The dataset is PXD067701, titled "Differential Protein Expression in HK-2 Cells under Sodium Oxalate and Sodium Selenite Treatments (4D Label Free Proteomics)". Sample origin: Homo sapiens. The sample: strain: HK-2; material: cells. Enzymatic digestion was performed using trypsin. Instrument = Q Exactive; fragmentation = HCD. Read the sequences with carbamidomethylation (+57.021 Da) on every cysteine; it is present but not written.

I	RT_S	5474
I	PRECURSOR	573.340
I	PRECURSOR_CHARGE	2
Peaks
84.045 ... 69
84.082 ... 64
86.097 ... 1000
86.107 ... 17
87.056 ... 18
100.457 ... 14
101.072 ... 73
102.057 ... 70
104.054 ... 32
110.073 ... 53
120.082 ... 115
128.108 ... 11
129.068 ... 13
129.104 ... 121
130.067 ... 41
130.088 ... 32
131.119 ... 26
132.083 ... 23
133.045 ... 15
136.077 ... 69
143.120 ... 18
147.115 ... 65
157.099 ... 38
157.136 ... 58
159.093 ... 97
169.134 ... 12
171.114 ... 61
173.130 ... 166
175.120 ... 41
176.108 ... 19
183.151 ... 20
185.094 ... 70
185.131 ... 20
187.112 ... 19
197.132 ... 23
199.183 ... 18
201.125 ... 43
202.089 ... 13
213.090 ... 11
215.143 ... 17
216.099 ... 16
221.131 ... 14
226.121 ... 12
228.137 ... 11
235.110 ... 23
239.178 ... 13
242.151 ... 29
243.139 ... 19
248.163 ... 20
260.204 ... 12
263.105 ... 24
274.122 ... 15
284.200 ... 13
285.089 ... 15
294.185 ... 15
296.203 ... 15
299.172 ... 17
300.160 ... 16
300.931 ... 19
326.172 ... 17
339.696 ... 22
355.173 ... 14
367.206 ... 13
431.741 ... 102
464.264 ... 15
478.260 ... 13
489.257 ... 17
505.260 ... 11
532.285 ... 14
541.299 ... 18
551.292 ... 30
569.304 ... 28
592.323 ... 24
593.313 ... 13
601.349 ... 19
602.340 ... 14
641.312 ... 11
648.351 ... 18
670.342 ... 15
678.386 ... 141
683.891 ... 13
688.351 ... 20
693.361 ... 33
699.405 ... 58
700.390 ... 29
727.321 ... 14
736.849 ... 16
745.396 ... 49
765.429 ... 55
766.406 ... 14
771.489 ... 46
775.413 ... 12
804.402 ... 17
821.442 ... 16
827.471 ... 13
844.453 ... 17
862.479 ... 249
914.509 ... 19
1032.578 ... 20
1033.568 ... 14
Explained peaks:
* 84.082 = imm K-NH3
* 86.097 = imm L/I
* 120.082 = imm F
* 129.104 = y1-H2O
* 130.088 = y1-NH3
* 143.120 = a2
* 147.115 = y1
* 157.099 = int. PS-CO
* 171.114 = b2
* 173.130 = int. SL-CO
* 185.094 = int. PS
* 201.125 = int. SL
* 284.200 = b3
* 294.185 = y2
* 339.696 = y6^2+
* 431.741 = y8^2+
* 532.285 = int. PSSLF
* 678.386 = y6
* 765.429 = y7
* 844.453 = y8-H2O
* 862.479 = y8
* 1032.578 = y10
Rank 1: IGIPSPSSLFK
Conf.: 0.99
Monoisotopic mass: 1144.6492 Da
Matched intensity: 57%
Backbone bonds with an ion: 7 of 10
Taxon: Homo sapiens
Observed mass: 1144.665 Da
Cleavage: one end was not made by the enzyme
Order not shown by the fragments: P6-L9